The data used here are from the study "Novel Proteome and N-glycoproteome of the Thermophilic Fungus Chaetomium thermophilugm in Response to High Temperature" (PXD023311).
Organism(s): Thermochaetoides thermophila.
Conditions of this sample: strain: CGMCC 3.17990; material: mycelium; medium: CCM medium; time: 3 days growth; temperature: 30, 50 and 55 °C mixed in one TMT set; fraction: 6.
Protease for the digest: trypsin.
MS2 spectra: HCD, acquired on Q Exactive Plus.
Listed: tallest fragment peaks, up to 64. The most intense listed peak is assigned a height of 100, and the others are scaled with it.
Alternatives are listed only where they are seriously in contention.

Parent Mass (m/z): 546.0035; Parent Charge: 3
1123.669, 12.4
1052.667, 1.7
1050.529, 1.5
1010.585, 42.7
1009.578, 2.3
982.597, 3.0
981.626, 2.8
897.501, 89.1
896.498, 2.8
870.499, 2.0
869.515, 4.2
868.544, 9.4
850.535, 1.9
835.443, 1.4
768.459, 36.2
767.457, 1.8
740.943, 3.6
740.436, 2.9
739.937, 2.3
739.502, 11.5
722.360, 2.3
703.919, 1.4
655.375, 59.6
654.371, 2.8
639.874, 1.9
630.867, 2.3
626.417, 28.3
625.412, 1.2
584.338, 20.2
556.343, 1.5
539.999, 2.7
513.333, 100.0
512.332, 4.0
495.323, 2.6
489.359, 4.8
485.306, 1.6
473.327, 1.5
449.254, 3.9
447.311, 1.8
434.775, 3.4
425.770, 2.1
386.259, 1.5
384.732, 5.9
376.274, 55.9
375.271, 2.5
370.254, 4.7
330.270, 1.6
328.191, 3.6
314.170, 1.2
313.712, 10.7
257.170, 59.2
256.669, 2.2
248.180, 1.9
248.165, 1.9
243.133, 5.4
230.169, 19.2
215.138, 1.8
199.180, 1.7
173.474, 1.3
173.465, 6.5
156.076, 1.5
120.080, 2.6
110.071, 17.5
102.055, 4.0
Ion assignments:
376.274  y1
513.333  y2
257.170  y2^2
626.417  y3
313.712  y3^2
739.502  y4
370.254  y4^2
868.544  y5
434.775  y5^2
981.626  y6
1052.667  y7
584.338  b3
655.375  b4
768.459  b5
897.501  b6
1010.585  b7
1123.669  b8
630.867  b9^2
495.323  y2-18
850.535  y5-18
425.770  y5-18^2
485.306  a2
556.343  a3
539.999  precursor-18^3
215.138  internal-IE-28
243.133  internal-IE
314.170  internal-AIE
102.055  imm(E)
110.071  imm(H)
230.169  cleaved tag
Sequence: [TMT6plex]-PWAAIELIHK[TMT6plex] (confident)
PTMs: a TMT 6/10/11-plex tag on the N-terminus and a TMT 6/10/11-plex tag on K10 | Chemical formula: C73[13C]8H128N16[15N]2O17 | Calculated mass: 1634.9914 Da | Error: -1.7 ppm | Bonds covered: 7 of 9 | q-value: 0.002